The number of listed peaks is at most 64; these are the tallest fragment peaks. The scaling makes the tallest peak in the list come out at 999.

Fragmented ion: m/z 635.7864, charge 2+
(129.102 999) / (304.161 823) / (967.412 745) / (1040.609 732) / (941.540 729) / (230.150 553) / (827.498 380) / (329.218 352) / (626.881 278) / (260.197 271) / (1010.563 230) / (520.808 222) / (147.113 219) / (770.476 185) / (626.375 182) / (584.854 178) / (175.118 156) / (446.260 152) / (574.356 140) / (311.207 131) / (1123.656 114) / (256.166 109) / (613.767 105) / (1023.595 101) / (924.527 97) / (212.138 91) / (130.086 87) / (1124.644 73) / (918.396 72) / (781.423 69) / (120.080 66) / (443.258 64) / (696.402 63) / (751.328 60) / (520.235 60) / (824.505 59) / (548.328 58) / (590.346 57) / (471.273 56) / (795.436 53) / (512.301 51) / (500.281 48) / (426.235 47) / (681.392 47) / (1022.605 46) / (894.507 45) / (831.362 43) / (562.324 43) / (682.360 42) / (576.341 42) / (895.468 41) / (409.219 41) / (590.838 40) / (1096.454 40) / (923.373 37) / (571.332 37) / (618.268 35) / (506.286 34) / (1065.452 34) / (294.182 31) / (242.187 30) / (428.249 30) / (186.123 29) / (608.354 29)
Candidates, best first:
1. TSFSGRDTDER (prob. 0.90)
Matched intensity: 20%
Organism: Akkermansia muciniphila
Precursor neutral mass: 1269.558 Da
Matched peaks: y2 304.161, b9 967.412, y1 175.118, y8-NH3 918.396, F immonium 120.080, y4 520.235, y7-NH3 831.362, b10 1096.454, y9-NH3 1065.452
Looks chimeric with: TKVNGPVKGELK [z=2] - y1 147.113, b2 230.150, y2 260.197, b3 329.218, b4 443.258, y4 446.260, b5 500.281, y5 574.356, b7 696.402, y7 770.476, y8 827.498, y9 941.540, b10 1010.563, y10 1040.609

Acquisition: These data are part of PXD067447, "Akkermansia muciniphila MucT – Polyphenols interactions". The sample under study is from Akkermansia muciniphila ATCC BAA-835. Recorded for this sample: strain: MucT (ATCC BAA-835); material: cells; medium: basal medium; treatment: vehicle control; time: 21 h. Proteolysis: trypsin. The fragmentation method was HCD, and the measurements were made on Orbitrap Exploris 480.